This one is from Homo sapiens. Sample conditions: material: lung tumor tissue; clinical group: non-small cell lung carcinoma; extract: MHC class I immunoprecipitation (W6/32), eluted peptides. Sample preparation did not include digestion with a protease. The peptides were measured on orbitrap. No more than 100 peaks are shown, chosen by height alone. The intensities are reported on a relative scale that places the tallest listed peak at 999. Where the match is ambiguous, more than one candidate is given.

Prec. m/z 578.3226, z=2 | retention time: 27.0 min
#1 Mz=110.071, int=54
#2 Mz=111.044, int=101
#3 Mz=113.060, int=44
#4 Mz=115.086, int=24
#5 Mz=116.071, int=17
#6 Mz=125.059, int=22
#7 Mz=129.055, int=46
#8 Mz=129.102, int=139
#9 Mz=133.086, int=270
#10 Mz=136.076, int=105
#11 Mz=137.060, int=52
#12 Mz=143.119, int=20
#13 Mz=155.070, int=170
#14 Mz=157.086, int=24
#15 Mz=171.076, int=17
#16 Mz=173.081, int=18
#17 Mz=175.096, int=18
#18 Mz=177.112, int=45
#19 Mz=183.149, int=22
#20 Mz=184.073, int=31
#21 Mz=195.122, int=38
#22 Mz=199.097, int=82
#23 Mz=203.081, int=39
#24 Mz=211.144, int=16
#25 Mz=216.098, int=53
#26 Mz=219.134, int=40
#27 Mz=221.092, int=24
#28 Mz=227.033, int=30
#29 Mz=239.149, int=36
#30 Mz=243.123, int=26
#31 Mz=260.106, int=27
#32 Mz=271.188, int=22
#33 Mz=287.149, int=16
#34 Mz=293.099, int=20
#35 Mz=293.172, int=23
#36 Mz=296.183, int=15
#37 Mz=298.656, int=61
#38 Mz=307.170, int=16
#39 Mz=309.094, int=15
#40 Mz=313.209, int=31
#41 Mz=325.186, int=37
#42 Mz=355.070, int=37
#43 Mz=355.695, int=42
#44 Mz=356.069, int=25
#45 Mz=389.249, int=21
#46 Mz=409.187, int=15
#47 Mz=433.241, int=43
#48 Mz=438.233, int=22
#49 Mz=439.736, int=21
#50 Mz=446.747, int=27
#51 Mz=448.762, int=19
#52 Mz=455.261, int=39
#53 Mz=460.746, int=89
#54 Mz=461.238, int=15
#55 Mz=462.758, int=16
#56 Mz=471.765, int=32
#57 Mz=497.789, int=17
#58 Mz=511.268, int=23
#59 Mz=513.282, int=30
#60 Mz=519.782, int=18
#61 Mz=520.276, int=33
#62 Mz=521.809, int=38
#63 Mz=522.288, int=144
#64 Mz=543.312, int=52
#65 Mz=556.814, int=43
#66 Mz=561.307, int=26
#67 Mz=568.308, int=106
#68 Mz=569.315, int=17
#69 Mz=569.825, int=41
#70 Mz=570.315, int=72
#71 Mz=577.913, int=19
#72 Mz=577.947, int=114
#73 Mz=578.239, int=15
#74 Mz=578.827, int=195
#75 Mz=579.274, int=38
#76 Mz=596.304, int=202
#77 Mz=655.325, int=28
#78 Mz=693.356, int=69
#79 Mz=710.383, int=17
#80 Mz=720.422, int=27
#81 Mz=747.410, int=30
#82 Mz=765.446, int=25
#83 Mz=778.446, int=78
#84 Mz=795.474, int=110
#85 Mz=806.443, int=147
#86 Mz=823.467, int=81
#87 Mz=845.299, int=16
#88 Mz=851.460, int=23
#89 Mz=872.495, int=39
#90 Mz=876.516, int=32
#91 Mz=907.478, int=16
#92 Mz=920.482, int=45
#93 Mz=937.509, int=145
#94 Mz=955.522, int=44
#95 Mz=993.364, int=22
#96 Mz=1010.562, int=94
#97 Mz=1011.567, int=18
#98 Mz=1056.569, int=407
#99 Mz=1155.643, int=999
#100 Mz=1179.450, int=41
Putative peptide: RRHYPLNTV - 99%
Modified residues: none; Error: -0.2 ppm; Explained intensity: 40%; Bonds covered: 6 of 8; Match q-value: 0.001; Precursor neutral mass: 1154.631 Da
Annotated peaks: 110.071 is immonium H, 136.076 is immonium Y, 219.134 is y(2), 296.183 is b(2)-NH3, 298.656 is b(4)-NH3 2+, 307.170 is b(4) 2+, 313.209 is b(2), 325.186 is internal PLN, 355.695 is b(5) 2+, 433.241 is b(3)-NH3, 460.746 is b(7)-NH3 2+, 511.268 is b(8)-NH3 2+, 519.782 is b(8) 2+, 543.312 is y(5), 596.304 is b(4)-NH3, 693.356 is b(5)-NH3, 710.383 is b(5), 795.474 is a(6), 806.443 is b(6)-NH3, 823.467 is b(6), 920.482 is b(7)-NH3, 937.509 is b(7), 1155.643 is parent